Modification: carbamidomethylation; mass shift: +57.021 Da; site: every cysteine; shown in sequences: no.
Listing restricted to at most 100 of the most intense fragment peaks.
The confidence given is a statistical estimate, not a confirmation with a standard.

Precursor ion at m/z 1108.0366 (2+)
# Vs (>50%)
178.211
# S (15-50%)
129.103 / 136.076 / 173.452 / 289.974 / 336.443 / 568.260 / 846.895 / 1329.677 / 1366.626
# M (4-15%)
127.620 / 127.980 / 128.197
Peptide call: KVEDVYDVDAILTADEYEK
Reliability: uncertain, 60%
Neutral mass: 2214.059 Da
Matched peaks:
568.260,y4
129.103,y1-H2O
136.076,Imm-Y

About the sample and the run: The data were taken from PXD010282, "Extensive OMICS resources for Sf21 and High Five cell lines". Organisms in this study: Spodoptera frugiperda and Trichoplusia ni. Proteolysis: trypsin. Fragments with a clear isotope pattern were recalculated as singly charged ions.